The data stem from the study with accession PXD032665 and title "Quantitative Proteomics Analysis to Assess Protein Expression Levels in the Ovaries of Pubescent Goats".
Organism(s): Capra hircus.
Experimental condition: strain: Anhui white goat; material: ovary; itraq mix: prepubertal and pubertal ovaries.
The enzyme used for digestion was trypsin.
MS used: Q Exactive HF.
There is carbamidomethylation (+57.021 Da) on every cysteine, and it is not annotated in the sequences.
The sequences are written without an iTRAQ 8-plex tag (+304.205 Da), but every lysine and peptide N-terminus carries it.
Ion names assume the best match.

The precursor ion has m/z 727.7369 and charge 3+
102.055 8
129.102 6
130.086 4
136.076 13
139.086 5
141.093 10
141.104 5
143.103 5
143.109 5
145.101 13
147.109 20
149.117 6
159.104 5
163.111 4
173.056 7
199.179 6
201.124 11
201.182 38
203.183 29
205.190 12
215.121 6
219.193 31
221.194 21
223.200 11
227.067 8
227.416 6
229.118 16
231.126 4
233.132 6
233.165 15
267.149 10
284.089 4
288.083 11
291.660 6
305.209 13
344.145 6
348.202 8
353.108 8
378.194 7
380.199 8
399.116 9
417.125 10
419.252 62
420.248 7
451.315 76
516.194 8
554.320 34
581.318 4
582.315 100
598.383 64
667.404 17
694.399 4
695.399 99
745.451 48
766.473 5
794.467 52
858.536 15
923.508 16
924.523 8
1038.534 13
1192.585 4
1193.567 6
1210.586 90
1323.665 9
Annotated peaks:
y1 +K: 451.315
y2 +F: 598.383
y3 +F: 745.451
y4 +I: 858.536
b1 +N: 419.252
b2 +Y: 582.315
b3 +I: 695.399
b4 +V: 794.467
b5 +E: 923.508
b6 +D: 1038.534
b8 +GD: 1210.586
b9 +I: 1323.665
a2: 554.320
a3: 667.404
a4: 766.473
int(DG): 173.056
int(VE-CO): 201.124
int(VE): 229.118
int(DGD): 288.083
int(VED): 344.145
int(EDGD): 417.125
immonium E: 102.055
immonium Y: 136.076
cleaved tag: 305.209
Hits:
1. NYIVEDGDIIFFK (confident)
Modified residues: only the fixed ones | Bond coverage: 11 of 12 | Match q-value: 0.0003 | Organism: Capra hircus | Observed mass: 2180.189 Da | Residues whose order the peaks leave open: G7-D8